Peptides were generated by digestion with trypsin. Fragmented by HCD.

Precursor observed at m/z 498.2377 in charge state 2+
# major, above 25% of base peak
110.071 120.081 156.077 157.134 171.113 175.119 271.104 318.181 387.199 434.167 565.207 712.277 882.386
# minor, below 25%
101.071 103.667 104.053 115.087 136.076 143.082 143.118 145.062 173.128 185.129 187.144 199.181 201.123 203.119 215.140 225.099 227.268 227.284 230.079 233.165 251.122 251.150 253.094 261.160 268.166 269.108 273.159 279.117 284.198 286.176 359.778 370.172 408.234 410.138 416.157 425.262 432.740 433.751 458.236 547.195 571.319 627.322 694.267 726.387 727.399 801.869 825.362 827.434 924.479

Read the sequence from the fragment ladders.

With m/z 498.2377 and charge 2+, the precursor has a neutral mass of 994.461 Da.

y series, C-terminal residue first, counted from water plus a proton (19.018):
y1 156.077: +137.059 = H
y2 271.104: +115.027 = D
y3 434.167: +163.063 = Y
y4 565.207: +131.040 = M
y5 712.277: +147.070 = F
y6 825.362: +113.085 = L/I
y7 882.386: +57.024 = G
Spacing between the final y ion and MH+: 113.08 = L/I

With a proton (1.007) as the starting point, the b ladder from the N-terminus reads:
b2 171.113: +170.106 = a gap that fits A + V, or G + L/I (order open)
b3 284.198: +113.085 = L/I

The assignment is IGLFMYDH, and calculation gives its mass as 994.458 Da. The masses do not tell L from I, so that choice is not read from the ladders.

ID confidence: 0.99
Peak annotations: y1 +H (156.077), y2 +D (271.104), y3 +Y (434.167), y4 +M (565.207), y5 +F (712.277), y6 +L (825.362), y7 +G (882.386), b2 +IG (171.113), b3 +L (284.198), y2-H2O (253.094), y3-H2O (416.157), y4-H2O (547.195), y5-H2O (694.267), a2 (143.118), internal-LF-CO (233.165), internal-FM-CO (251.122), internal-LF (261.160), internal-FM (279.117), internal-GLF (318.181), internal-MYD (410.138), imm(M) (104.053), imm(H) (110.071), imm(F) (120.081), imm(Y) (136.076)